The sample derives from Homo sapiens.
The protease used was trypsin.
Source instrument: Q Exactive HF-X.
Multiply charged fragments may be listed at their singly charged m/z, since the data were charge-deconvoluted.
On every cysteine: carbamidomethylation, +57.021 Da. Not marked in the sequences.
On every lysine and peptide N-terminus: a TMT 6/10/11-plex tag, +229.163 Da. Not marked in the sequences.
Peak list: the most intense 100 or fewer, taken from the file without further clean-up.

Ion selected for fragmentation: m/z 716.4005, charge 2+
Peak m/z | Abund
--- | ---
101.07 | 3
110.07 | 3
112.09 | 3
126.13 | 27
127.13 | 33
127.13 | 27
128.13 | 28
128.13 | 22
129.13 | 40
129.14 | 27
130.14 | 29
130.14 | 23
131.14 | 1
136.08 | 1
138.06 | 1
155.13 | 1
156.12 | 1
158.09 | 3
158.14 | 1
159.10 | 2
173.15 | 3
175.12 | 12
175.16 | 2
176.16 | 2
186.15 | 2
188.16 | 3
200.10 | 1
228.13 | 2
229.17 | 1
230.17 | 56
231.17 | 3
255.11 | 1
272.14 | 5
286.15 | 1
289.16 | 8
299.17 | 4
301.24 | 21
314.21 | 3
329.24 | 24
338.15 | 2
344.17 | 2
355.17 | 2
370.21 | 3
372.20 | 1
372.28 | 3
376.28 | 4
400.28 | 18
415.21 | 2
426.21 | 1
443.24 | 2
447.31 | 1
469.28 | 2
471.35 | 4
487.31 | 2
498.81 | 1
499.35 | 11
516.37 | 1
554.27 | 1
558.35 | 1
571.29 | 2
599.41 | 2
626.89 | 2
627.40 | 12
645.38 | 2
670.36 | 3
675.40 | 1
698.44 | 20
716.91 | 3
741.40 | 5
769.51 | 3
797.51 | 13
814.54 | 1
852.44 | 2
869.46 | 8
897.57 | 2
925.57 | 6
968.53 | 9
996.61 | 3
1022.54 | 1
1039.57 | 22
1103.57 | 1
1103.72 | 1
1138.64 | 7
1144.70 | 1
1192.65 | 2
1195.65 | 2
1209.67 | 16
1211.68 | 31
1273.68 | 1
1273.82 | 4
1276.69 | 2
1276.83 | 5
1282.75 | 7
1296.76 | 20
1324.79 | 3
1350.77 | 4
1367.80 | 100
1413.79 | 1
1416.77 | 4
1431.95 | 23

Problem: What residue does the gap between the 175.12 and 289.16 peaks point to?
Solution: The observed gap, 114.04, agrees with the residue mass of asparagine (N), 114.04.

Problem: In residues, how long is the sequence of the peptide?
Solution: Residues: 11.

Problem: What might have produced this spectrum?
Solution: VAVQAVQAM[Oxidation]NR
Probability: 99%

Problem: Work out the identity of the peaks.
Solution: [(230.17, "whole tag"), (129.13, "reporter"), (127.13, "reporter"), (130.14, "reporter"), (128.13, "reporter"), (127.13, "reporter"), (129.14, "reporter"), (126.13, "reporter"), (329.24, "b1"), (130.14, "reporter"), (128.13, "reporter"), (1039.57, "y10-CH4SO"), (301.24, "a1"), (698.44, "b5"), (400.28, "b2"), (797.51, "b6"), (175.12, "y1"), (627.40, "b4"), (499.35, "b3"), (968.53, "y9-CH4SO"), (289.16, "y2"), (869.46, "y8-CH4SO"), (925.57, "b7"), (272.14, "y2-NH3"), (741.40, "y7-CH4SO"), (299.17, "int(AVQ)"), (471.35, "a3"), (996.61, "b8"), (370.21, "int(AVQA)"), (769.51, "a6"), (158.09, "y1-NH3"), (101.07, "Imm-Q"), (231.17, "whole tag 13C"), (372.28, "a2"), (670.36, "y6-CH4SO"), (112.09, "Imm-R-NH3"), (443.24, "y4-CH4SO"), (599.41, "a4"), (897.57, "a7"), (571.29, "y5-CH4SO"), (1103.57, "y10"), (372.20, "y3-CH4SO"), (131.14, "reporter")]

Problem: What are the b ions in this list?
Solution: b1, b2, b3, b4, b5, b6, b7 and b8.

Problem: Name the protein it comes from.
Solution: Guanylate kinase (GUK1, Q16774), residues 86 to 96.

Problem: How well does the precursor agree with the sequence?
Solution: The calculated value is m/z 716.4006, and the resulting error is -0.2 ppm.